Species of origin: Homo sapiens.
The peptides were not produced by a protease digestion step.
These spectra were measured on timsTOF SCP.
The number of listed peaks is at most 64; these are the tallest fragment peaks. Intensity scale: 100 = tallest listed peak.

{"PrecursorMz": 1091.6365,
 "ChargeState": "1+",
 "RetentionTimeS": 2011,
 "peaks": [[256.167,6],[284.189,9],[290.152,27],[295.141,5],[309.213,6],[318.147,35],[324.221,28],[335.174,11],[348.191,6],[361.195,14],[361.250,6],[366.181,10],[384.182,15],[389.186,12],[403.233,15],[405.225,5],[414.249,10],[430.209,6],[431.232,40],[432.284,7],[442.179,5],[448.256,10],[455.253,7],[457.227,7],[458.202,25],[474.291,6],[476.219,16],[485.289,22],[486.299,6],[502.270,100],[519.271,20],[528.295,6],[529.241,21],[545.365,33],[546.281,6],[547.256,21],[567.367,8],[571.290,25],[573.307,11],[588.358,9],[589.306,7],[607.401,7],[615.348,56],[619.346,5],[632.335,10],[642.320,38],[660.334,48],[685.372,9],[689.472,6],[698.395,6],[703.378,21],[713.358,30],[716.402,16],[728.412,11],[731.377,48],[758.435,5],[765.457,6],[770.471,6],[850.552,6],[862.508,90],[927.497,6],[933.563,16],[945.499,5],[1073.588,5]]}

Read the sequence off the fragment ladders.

With a charge of 1+, the precursor at m/z 1091.6365 amounts to 1090.629 Da as a neutral molecule.

y ladder, starting at 19.018 for water plus a proton, read from the C-terminus:
y? 361.250: +342.232 = a gap, left open
y? 432.284: +71.034 = A
y? 545.365: +113.081 = L/I
y? 765.457: +220.092 = maybe G + Y; order not shown
y? 862.508: +97.051 = P
y? 933.563: +71.055 = A
Final y -> MH+: 158.07 = maybe A + S, or G + T; order not shown

From the N-terminus, the b series, with one proton (1.007) as its origin:
b? 384.182: +383.175 = a gap, left open
b? 547.256: +163.074 = Y
b? 660.334: +113.078 = L/I
b? 731.377: +71.043 = A
b? 945.499: +214.122 = maybe L/I + T; order not shown
How far from the last b ion to MH+ minus water? 128.13 = K

Joining the ladders at b 384.182 and y 765.457: 57.00 = G

Together the steps give {158.07}APGYLA{214.122}K, with each open stretch written as its mass. L stands for leucine or isoleucine, which have the same mass.

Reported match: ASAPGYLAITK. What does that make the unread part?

158.07 Da is AS, whose residues add up to 158.069.
214.122 Da is IT, whose residues add up to 214.132.
The peptide's calculated mass is 1090.602 Da.

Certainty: 90%
Labelled peaks: 318.15 internal PGY, 348.19 internal YLA, 361.25 y3, 366.18 b5-H2O, 384.18 b5, 389.19 internal APGY, 431.23 internal PGYL, 432.28 y4, 502.27 internal PGYLA, 529.24 b6-H2O, 545.37 y5, 547.26 b6, 615.35 internal PGYLAI, 632.34 a7, 642.32 b7-H2O, 660.33 b7, 703.38 a8, 713.36 b8-H2O, 731.38 b8, 765.46 y7, 862.51 y8, 927.50 b10-H2O, 933.56 y9, 945.50 b10, 1073.59 precursor-H2O